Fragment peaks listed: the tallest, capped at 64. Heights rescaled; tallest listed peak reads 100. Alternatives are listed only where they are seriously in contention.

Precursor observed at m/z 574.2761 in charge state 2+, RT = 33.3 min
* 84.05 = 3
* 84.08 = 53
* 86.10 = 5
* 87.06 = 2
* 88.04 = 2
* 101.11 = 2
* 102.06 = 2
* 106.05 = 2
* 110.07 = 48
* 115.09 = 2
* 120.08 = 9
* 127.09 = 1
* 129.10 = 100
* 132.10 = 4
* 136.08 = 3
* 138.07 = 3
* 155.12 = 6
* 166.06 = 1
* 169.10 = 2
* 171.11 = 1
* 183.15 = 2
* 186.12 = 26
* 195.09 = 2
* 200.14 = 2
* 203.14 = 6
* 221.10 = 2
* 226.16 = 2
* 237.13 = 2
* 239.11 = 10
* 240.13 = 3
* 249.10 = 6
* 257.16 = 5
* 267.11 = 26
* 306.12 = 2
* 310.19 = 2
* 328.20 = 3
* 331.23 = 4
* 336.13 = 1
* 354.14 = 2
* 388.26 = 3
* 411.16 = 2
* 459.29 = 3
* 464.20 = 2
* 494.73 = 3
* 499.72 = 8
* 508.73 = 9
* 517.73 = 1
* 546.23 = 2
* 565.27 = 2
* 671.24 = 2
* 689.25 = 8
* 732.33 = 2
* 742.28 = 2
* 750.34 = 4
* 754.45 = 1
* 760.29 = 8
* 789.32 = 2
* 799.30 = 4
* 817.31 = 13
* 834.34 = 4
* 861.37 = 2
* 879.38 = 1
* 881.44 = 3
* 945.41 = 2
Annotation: 132.10 y1 +L, 203.14 y2 +A, 331.23 y3 +K, 388.26 y4 +G, 459.29 y5 +A, 881.44 y9, 267.11 b2 +HE, 354.14 b3 +S, 411.16 b4 +G, 689.25 b6 +YD, 760.29 b7 +A, 817.31 b8 +G, 945.41 b9 +K, 508.73 b10++ +A, 249.10 b2-H2O, 336.13 b3-H2O, 671.24 b6-H2O, 742.28 b7-H2O, 799.30 b8-H2O, 464.20 b9-H2O++, 499.72 b10-H2O++, 239.11 a2, 789.32 a8, 565.27 precursor-H2O++, 186.12 GK internal, 200.14 KA internal, 257.16 AGK internal, 328.20 AGKA internal, 84.05 E-H2O immonium, 84.08 K-NH3 immonium, 86.10 L/I immonium, 88.04 D immonium, 101.11 K immonium, 102.06 E immonium, 110.07 H immonium, 136.08 Y immonium
Peptide call: HESGYDAGKAL (confidence 99%)
Bond coverage: 8 of 10
Protein match: Arginine-glutamic acid dipeptide repeats protein (RERE, Q9P2R6)
Residues: 370-380
Species: Homo sapiens
Measured neutral mass: 1146.538 Da
Order not fixed by the main ion series: H1-E2, Y5-D6

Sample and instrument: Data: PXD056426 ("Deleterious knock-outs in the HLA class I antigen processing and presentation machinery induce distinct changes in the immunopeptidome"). Sample source (organism): Homo sapiens. The sample: strain: HAP1; material: cultured cells; extract: HLA class I immunopeptides (W6/32 immunoprecipitation). No digest: the peptides were measured without adding a protease. Spectra were acquired by HCD fragmentation; the instrument was Q Exactive HF.